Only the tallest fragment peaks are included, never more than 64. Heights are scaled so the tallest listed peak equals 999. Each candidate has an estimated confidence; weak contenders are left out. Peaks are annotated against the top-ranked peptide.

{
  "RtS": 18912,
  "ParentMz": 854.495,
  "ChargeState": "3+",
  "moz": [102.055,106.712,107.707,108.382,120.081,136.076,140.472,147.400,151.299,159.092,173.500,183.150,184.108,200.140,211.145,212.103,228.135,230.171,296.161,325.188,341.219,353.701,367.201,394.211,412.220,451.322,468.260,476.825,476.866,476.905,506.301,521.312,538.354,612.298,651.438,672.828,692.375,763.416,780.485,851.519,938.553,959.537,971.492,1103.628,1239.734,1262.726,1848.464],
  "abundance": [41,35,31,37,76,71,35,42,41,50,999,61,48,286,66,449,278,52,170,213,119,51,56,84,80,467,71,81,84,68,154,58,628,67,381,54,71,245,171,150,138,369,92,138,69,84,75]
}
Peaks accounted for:
102.055 imm E
159.092 imm W
183.150 internal LP-CO
184.108 internal PN-CO
200.140 a2
211.145 internal LP
212.103 internal PN
228.135 b2
296.161 internal PPT
325.188 internal PNL
341.219 b3
412.220 internal PNLS
451.322 y1
468.260 internal PIWA
506.301 internal PPTPI
521.312 internal PVPNL
538.354 y2
612.298 internal PNLSAE
651.438 y3
692.375 internal PPTPIW
780.485 y4
851.519 y5
938.553 y6
1103.628 b10
1262.726 y9
Candidates:
- NILPPTPIWAPVPNLSAELSK(+304.21) 0.99
PTMs: a TMTpro tag on K21 | Monoisotopic mass: 2560.4590 Da | Explained intensity: 62% | Backbone bonds with an ion: 10 of 20 | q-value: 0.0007 | Protein: SEC24 homolog B, COPII coat complex component (Sec24b, Q80ZX0) | Residues: 515-535 | Order taken from the database: N1-I2, P4-A10, P11-V12, P13-L15

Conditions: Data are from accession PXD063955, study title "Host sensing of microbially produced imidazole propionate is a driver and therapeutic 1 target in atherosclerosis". The sample derives from Mus musculus. Peptides were generated by digestion with trypsin. The mass spectrometer used was Orbitrap Fusion, with HCD as the fragmentation method.